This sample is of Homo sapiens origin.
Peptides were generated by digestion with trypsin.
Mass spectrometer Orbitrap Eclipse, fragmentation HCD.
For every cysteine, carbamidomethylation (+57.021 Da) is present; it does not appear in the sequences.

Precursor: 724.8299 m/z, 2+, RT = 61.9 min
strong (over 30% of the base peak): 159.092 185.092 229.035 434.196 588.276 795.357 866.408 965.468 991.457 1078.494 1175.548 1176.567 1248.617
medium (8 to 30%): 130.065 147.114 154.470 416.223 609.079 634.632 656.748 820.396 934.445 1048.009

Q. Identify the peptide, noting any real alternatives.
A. WSPSGNCLLSGDR (99%)

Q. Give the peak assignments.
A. y4 434.196 | y7 +CLL 820.396 | y8 +N 934.445 | y9 +G 991.457 | y10 +S 1078.494 | y11 +P 1175.548 | y11(2+) 588.276 | int SP 185.092 | W immonium 159.092